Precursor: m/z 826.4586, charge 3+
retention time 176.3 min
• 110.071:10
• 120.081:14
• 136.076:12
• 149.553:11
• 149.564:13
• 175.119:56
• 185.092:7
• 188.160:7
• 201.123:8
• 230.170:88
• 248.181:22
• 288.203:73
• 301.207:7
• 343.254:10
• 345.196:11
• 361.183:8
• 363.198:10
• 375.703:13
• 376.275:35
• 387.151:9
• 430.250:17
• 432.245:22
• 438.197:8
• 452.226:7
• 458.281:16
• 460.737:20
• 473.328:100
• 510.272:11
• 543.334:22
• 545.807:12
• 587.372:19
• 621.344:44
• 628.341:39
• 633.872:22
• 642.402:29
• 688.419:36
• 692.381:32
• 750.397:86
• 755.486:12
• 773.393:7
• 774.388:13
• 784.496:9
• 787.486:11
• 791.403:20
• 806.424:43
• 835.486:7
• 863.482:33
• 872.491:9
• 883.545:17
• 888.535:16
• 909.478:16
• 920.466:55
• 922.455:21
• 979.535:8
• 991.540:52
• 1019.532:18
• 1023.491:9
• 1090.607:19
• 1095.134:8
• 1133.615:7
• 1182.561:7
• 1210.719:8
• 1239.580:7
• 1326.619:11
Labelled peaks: immonium F = 120.081, intact tag = 230.170, y1 = 376.275, int(VGDD) = 387.151, y2 = 473.328, y3 = 587.372, y4 = 688.419, b6 = 750.397, y5 = 787.486, a7 = 835.486, b7 = 863.482, y6 = 888.535, b8 = 991.540, b9 = 1090.607
Ranking:
* (+229.16)-FTGSAGIQVVGDDLTVTNPK(+229.16) (99%)
PTMs: a TMT 6/10/11-plex tag on the N-terminus and a TMT 6/10/11-plex tag on K20
Calculated monoisotopic mass: 2476.3579 Da
Bond coverage: 10 of 19
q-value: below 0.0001
Species: Sus scrofa
Order taken from the database: F1-G6, V10-L14
Likely co-fragmented peptide: (+229.16)-AELVLQVIDK(+229.16)PSPPQDIR (3+, m/z 826.16): y1 = 175.119, y2 = 288.203, b2 = 430.250, b3 = 543.334, y5 = 628.341, b4 = 642.402, b5 = 755.486, b6 = 883.545, y8 = 909.478, b9 = 1210.719

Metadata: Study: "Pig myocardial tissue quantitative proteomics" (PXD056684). Organism: Sus scrofa domesticus. Recorded for this sample: strain: Large White; material: myocardial tissue. The protease here was trypsin. MS2 spectra: HCD, acquired on Orbitrap Fusion.